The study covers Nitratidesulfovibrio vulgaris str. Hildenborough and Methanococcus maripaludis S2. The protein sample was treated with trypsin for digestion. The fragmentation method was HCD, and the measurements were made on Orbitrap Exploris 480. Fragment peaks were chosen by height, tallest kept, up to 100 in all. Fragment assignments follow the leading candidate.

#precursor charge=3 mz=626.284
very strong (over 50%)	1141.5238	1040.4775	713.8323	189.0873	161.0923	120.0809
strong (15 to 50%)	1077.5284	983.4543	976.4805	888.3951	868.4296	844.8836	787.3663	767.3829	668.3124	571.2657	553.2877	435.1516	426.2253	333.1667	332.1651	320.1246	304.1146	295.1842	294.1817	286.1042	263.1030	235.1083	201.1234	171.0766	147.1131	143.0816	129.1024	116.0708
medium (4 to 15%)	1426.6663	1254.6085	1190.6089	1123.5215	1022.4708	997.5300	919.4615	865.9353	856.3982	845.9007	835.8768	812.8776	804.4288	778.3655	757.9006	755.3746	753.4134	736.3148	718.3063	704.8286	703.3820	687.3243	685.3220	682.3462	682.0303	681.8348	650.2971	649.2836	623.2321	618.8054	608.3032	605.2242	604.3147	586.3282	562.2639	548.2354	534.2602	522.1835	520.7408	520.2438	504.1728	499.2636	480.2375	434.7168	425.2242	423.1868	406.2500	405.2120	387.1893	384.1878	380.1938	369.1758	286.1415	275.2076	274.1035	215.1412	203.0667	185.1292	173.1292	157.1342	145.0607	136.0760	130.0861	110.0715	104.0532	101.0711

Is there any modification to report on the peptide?
Yes. Present: oxidation on M14.

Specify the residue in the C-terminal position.
Lysine, symbol K.

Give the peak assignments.
147.1131 (y1 +K), 275.2076 (y2 +K), 406.2500 (y3 +M), 553.2877 (y4 +M(+15.99)), 668.3124 (y5 +D), 767.3829 (y6 +V), 868.4296 (y7 +T), 434.7168 (y7++), 983.4543 (y8 +D), 1040.4775 (y9 +G), 520.7408 (y9++), 1141.5238 (y10 +T), 571.2657 (y10++), 1254.6085 (y11 +L), 685.3220 (y12++ +D), 1426.6663 (y13 +G), 713.8323 (y13++), 787.3663 (y14++ +F), 844.8836 (y15++ +D), 888.3951 (y16++ +S), 189.0873 (b2 +TS), 304.1146 (b3 +D), 623.2321 (b6 +FGD), 736.3148 (b7 +L), 129.1024 (y1-H2O), 130.0861 (y1-NH3), 604.3147 (y5-CH4SO), 650.2971 (y5-H2O), 703.3820 (y6-CH4SO), 804.4288 (y7-CH4SO), 919.4615 (y8-CH4SO), 976.4805 (y9-CH4SO), 1022.4708 (y9-H2O), 1077.5284 (y10-CH4SO), 1123.5215 (y10-H2O), 562.2639 (y10-H2O++), 1190.6089 (y11-CH4SO), 618.8054 (y11-H2O++), 681.8348 (y13-CH4SO++), 704.8286 (y13-H2O++), 778.3655 (y14-H2O++), 812.8776 (y15-CH4SO++), 835.8768 (y15-H2O++), 856.3982 (y16-CH4SO++), 171.0766 (b2-H2O), 286.1042 (b3-H2O), 605.2242 (b6-H2O), 718.3063 (b7-H2O), 161.0923 (a2), 173.1292 (int(TV-CO)), 201.1234 (int(TV)), 203.0667 (int(SD)), 215.1412 (int(LT)), 235.1083 (int(DF-CO)), 263.1030 (int(DF)), 274.1035 (int(TGD)), 286.1415 (int(GDL)), 320.1246 (int(DFG)), 387.1893 (int(GDLT)), 435.1516 (int(DFGD)), 104.0532 (M immonium), 120.0809 (F immonium)

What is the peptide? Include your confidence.
TSDFGDLTGDTVDM(+15.99)MKK, probable, 85%; TSDFGDLTGDTVDMM(+15.99)KK, outside chance, 15%
The doubt is over which residue is modified.

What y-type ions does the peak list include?
y1, y2, y3, y4, y5, y6, y7, y8, y9, y10, y11, y12, y13, y14, y15 and y16.